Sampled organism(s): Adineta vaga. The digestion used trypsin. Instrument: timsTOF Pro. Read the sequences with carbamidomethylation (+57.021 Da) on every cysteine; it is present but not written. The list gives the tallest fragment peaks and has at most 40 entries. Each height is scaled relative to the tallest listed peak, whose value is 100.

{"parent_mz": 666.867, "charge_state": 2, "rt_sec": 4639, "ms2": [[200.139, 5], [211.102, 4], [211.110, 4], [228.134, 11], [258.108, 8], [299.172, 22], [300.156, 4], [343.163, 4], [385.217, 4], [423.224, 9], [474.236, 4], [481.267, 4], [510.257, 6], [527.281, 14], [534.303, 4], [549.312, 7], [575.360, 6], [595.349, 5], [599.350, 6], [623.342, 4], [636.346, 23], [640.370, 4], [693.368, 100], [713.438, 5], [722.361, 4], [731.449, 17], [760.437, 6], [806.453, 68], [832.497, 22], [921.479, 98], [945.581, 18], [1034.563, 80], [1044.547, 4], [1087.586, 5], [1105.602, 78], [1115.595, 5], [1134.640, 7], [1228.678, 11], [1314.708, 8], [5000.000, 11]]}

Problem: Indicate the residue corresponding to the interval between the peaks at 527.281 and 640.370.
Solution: The gap comes to 113.089. The residue that fits is leucine or isoleucine (L/I), residue mass 113.084.

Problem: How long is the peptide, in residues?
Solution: 12 residues long.

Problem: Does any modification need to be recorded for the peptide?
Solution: Negative.

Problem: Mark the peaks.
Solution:
549.312: y4
636.346: y5
693.368: y6
806.453: y7
921.479: y8
1034.563: y9
1105.602: y10
228.134: b2
299.172: b3
527.281: b5
640.370: b6
385.217: y3-NH3
1087.586: y10-H2O
211.110: b2-NH3
510.257: b5-NH3
623.342: b6-NH3
200.139: a2
300.156: int. ALD

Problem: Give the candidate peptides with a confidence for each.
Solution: NLALDLGSFNIR
How sure: 99%
Could also be: n/a

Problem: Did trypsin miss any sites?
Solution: Zero.

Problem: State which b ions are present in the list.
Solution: b2, b3, b5 and b6.